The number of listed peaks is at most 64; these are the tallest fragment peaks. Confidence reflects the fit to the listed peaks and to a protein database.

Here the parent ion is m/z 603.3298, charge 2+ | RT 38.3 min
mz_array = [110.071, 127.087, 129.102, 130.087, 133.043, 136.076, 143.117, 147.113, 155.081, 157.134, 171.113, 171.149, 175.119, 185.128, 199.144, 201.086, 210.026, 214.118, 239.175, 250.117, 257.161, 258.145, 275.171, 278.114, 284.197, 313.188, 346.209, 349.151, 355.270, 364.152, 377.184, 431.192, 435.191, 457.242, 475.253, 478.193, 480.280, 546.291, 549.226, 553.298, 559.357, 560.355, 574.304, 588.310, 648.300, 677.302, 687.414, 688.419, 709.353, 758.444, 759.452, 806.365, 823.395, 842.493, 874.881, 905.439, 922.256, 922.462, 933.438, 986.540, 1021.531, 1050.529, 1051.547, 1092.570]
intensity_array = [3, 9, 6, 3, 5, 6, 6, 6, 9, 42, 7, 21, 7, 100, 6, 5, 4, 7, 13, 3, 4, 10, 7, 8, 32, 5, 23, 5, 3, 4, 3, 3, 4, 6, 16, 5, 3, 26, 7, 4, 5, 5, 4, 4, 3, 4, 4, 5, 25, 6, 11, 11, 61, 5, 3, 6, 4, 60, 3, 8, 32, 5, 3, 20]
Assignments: y(1) 147.113 | y(2) 275.171 | y(3) 346.209 | y(4) 475.253 | y(5) 546.291 | y(6) 709.353 | y(7) 823.395 | y(8) 922.462 | y(9) 1021.531 | y(10) 1092.570 | b(2) 185.128 | b(3) 284.197 | y(1)-H2O 129.102 | y(1)-NH3 130.087 | y(2)-H2O 257.161 | y(2)-NH3 258.145 | y(4)-H2O 457.242 | y(7)-NH3 806.365 | y(8)-NH3 905.439 | b(5)-NH3 480.280 | a(2) 157.134 | internal AV-CO 143.117 | internal AV 171.113 | internal VV-CO 171.149 | internal VV 199.144 | internal AE 201.086 | internal VN 214.118 | internal NY-CO 250.117 | internal NY 278.114 | internal VVN 313.188 | internal NYA 349.151 | internal YAE 364.152 | internal VNY 377.184 | internal YAEA 435.191 | internal NYAE 478.193 | immonium Y 136.076
Possible sequences:
#1 IAVVNYAEAQK - 0.99
Modifications: none; Formula: C54H88N14O17; Monoisotopic mass: 1204.6452 Da; Error: -0.1 ppm; Intensity explained: 80%; Bonds covered: 10 of 10; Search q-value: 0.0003; Precursor neutral mass: 1204.645 Da; Order not shown by the fragments: none

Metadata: Cleaved with trypsin. Acquisition details: instrument Q Exactive, fragmentation HCD.